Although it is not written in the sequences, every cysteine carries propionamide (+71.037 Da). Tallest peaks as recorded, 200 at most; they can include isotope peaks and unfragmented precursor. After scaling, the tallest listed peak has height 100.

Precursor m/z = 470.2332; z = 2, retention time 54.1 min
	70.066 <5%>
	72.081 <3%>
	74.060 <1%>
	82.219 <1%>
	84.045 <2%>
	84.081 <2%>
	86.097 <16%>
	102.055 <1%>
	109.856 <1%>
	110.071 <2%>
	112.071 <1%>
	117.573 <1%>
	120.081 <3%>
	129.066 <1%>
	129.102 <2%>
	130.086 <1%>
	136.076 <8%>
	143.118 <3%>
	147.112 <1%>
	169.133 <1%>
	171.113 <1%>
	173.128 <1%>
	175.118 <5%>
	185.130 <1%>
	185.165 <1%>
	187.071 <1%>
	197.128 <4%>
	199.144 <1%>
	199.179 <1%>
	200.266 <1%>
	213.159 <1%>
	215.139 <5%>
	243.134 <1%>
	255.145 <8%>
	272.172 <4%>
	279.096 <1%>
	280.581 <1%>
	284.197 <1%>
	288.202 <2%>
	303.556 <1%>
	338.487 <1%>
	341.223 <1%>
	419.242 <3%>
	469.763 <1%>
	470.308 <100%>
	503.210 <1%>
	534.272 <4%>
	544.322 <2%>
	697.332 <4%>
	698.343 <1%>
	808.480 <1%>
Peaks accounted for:
175.118	y1 +R
288.202	y2 +I
419.242	y3 +M
534.272	y4 +D
697.332	y5 +Y
243.134	b2 +EI
503.210	b4-18
102.055	a1
215.139	a2
279.096	int(YD)
84.045	E-18 immonium
86.097	L/I immonium
136.076	Y immonium
Possible identities:
1. EIYDMIR 99%
Modified residues: none | Formula: C41H66N10O13S | Calculated monoisotopic mass: 938.4532 Da | Precursor mass error: -1.4 ppm | Explained intensity: 24% | Bonds covered: 5 of 6 | Protein's organism: Bos taurus | Neutral mass: 938.452 Da | Stretches of unproven order: E1-I2

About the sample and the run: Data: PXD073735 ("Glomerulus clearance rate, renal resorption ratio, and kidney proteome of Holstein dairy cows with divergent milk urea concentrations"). Derived from Bos taurus. Experimental condition: strain: German Holstein; material: kidney cortex and medulla; medium: total mixed ration, 15% crude protein. The digestion used trypsin. The instrument was Q Exactive HF.